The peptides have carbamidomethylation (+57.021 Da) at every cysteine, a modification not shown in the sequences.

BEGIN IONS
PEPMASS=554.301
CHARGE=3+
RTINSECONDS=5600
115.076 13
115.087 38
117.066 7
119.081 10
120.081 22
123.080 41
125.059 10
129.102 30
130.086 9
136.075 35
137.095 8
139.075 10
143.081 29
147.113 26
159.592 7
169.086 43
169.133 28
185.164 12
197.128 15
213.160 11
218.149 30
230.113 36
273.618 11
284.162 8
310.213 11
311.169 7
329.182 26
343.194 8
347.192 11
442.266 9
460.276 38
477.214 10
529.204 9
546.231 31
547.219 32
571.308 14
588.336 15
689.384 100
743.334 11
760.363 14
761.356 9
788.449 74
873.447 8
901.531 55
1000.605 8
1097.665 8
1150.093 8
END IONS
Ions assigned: 147.113 = y_1 +K | 218.149 = y_2 +A | 347.192 = y_3 +E | 460.276 = y_4 +L | 588.336 = y_5 +Q | 689.384 = y_6 +T | 788.449 = y_7 +V | 901.531 = y_8 +L | 1000.605 = y_9 +V | 1097.665 = y_10 +P | 143.081 = b_2 +AA | 477.214 = b_5 +GNY | 760.363 = b_8 +SPV | 873.447 = b_9 +L | 129.102 = y_1-H2O | 130.086 = y_1-NH3 | 329.182 = y_3-H2O | 442.266 = y_4-H2O | 571.308 = y_5-NH3 | 546.231 = b_6-H2O | 547.219 = b_6-NH3 | 743.334 = b_8-NH3 | 115.087 = a_2 | 169.133 = internal PV-CO | 185.164 = internal VL-CO | 197.128 = internal PV | 213.160 = internal VL | 230.113 = internal TQ | 284.162 = internal SPV | 310.213 = internal PVL | 136.075 = Y immonium
Likeliest peptide: AAGNYSPVLVTQLEAK
ID confidence: confident
Formula: C74H121N19O24
Explained intensity: 78%
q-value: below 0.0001
Organism: Chlamydomonas reinhardtii
Precursor neutral mass: 1659.881 Da
Order taken from the database: G3-Y5

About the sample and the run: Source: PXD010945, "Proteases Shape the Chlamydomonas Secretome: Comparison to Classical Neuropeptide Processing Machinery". Biological source: Chlamydomonas reinhardtii. Recorded for this sample: material: soluble secretome of mating gametes; extract: SDS-PAGE gel slice, tryptic digest. enzyme=trypsin. Instrument of acquisition: Orbitrap Fusion.